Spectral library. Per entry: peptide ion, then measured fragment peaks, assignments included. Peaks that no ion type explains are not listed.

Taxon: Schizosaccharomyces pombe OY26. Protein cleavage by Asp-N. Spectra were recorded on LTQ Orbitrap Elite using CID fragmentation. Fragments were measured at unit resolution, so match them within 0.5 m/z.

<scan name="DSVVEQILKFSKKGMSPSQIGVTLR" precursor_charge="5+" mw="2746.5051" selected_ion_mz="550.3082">
<peak_list>
<ion mz="288.15" intensity="2.7" ion="y2"/>
<ion mz="389.25" intensity="23.4" ion="y3"/>
<ion mz="390.24" intensity="4.7" ion="y3+i"/>
<ion mz="488.34" intensity="18.0" ion="y4"/>
<ion mz="489.37" intensity="5.2" ion="y4+i"/>
<ion mz="527.31" intensity="4.0" ion="y5-H2O"/>
<ion mz="616.24" intensity="9.4" ion="y17-H2O^3"/>
<ion mz="648.92" intensity="10.3" ion="b18-H2O^3"/>
<ion mz="655.09" intensity="15.0" ion="b18^3"/>
<ion mz="697.78" intensity="100.0" ion="y19^3 or b19^3"/>
<ion mz="754.47" intensity="36.0" ion="b21^3 or b7-NH3"/>
</peak_list>
</scan>
Match confidence: 99%

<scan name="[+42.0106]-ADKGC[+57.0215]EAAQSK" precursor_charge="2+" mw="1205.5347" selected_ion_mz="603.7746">
<peak_list>
<ion mz="234.07" intensity="11.2" ion="y2"/>
<ion mz="339.12" intensity="4.2" ion="b3-H2O"/>
<ion mz="344.09" intensity="6.7" ion="y3-H2O"/>
<ion mz="345.13" intensity="11.3" ion="y3-NH3"/>
<ion mz="357.10" intensity="3.3" ion="b3"/>
<ion mz="362.16" intensity="5.6" ion="y3"/>
<ion mz="396.27" intensity="8.5" ion="b4-H2O"/>
<ion mz="433.22" intensity="12.7" ion="y4"/>
<ion mz="489.81" intensity="51.8" ion="y9^2"/>
<ion mz="504.24" intensity="23.5" ion="y5"/>
<ion mz="505.32" intensity="4.1" ion="y5+i"/>
<ion mz="547.38" intensity="38.4" ion="y10^2"/>
<ion mz="574.18" intensity="5.9" ion="b5"/>
<ion mz="615.29" intensity="5.7" ion="y6-H2O"/>
<ion mz="633.28" intensity="16.3" ion="y6"/>
<ion mz="634.35" intensity="4.2" ion="y6+i"/>
<ion mz="774.22" intensity="6.5" ion="b7"/>
<ion mz="793.28" intensity="19.0" ion="y7"/>
<ion mz="794.21" intensity="10.4" ion="y7+i"/>
<ion mz="832.33" intensity="6.3" ion="y8-H2O"/>
<ion mz="845.28" intensity="6.2" ion="b8"/>
<ion mz="850.30" intensity="100.0" ion="y8"/>
<ion mz="851.29" intensity="30.9" ion="y8+i"/>
<ion mz="973.45" intensity="4.2" ion="b9"/>
<ion mz="1060.34" intensity="5.0" ion="b10"/>
</peak_list>
</scan>
Match confidence: 99%